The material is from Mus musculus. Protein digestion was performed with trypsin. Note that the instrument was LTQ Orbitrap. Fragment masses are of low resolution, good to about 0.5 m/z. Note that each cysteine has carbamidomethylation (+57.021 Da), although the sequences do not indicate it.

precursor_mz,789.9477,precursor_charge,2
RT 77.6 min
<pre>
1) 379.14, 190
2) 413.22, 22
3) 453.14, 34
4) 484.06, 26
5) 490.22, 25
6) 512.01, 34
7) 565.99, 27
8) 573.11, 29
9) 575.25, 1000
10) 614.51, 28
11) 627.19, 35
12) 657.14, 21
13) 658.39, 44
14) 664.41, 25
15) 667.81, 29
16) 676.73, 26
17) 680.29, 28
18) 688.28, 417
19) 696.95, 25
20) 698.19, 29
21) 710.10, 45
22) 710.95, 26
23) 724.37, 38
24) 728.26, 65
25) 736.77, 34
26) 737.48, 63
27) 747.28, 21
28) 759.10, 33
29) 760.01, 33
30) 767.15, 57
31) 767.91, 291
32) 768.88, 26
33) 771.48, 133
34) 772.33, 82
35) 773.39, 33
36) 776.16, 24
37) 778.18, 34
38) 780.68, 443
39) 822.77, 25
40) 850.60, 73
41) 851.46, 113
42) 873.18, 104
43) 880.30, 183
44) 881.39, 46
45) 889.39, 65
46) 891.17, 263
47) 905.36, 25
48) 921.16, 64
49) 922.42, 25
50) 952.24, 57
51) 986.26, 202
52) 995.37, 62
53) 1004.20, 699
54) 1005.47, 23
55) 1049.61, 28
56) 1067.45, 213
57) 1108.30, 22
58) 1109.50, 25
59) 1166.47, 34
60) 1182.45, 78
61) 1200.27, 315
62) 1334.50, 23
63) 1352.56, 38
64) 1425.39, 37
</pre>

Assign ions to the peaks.
379.14: y3 +PTR(+6.02) | 575.25: y5 +PV | 688.28: y6 +I | 851.46: y7 +Y | 1067.45: y9 +DT | 1166.47: y10 +V | 1352.56: y12 +DA | 676.73: y12 2+ | 413.22: b4 | 627.19: b6 +VD | 728.26: b7 +T | 891.17: b8 +Y | 1004.20: b9 +I | 1200.27: b11 +PV | 1334.50: y12-H2O | 710.10: b7-H2O | 873.18: b8-H2O | 986.26: b9-H2O | 1182.45: b11-H2O | 484.06: a5 | 780.68: parent-H2O 2+ | 710.95: b7-H2O 13C

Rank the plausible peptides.
LLDAVDTYIPVPTR(+6.02) (confident)

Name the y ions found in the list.
y3, y5, y6, y7, y9, y10 and y12.

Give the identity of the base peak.
m/z 575.25 is y5: the last 5 residues (PVPTR), charge 1+.

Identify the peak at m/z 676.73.
m/z 676.73 represents y12 2+, namely the last 12 residues (DAVDTYIPVPTR), charge 2+.